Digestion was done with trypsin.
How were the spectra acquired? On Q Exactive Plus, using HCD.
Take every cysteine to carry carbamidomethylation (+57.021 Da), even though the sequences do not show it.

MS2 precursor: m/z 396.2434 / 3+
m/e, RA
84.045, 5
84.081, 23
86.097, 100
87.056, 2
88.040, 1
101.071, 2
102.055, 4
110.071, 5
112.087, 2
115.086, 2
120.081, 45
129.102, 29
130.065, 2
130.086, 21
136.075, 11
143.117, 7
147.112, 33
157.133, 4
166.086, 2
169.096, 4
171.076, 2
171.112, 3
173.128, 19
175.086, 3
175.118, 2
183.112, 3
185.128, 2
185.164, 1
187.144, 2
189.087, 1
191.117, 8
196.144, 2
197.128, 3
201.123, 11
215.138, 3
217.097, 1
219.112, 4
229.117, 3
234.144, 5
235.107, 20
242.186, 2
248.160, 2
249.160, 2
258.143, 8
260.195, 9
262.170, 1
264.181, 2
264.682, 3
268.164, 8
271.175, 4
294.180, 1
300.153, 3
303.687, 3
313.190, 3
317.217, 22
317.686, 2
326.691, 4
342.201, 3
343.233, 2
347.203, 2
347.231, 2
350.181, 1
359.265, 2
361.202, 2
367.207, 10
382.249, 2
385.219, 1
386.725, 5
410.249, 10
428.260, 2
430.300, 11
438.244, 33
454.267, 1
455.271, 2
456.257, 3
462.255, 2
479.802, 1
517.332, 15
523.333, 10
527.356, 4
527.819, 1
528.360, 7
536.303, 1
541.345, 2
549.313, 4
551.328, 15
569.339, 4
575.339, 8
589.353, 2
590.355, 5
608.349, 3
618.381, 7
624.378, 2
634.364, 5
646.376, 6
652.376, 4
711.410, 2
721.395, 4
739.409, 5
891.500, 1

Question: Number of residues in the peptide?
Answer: Residues: 11.

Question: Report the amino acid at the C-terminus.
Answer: K (lysine).

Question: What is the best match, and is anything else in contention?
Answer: EVRALTSLGLK
Probability: 99%

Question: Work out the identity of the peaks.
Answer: Imm-E-H2O = 84.05; Imm-K-NH3 = 84.08; Imm-L/I = 86.10; a1 = 102.06; Imm-R-NH3 = 112.09; y1-H2O = 129.10; y1-NH3 = 130.09; int LG-CO = 143.12; y1 = 147.11; int AL-CO = 157.13; int TS-H2O = 171.08; int LG = 171.11; int AL = 185.13; int LT-CO = 187.14; int TS = 189.09; int LT-H2O = 197.13; a2 = 201.12; int LT = 215.14; b2 = 229.12; y2-H2O = 242.19; int SLG = 258.14; y2 = 260.20; y3 = 317.22; b6-H2O^2 = 326.69; b3-H2O = 367.21; b3 = 385.22; a4 = 428.26; y4 = 430.30; b4-H2O = 438.24; b4 = 456.26; y9^2 = 479.80; y5 = 517.33; a5 = 541.35; b5-H2O = 551.33; b5 = 569.34; y6 = 618.38; b6-H2O = 652.38; b7-H2O = 739.41

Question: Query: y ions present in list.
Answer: y1, y2, y3, y4, y5, y6 and y9.

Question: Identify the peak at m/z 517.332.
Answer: The peak at m/z 517.332 is the ion y5, which here means the last 5 residues (SLGLK), charge 1+.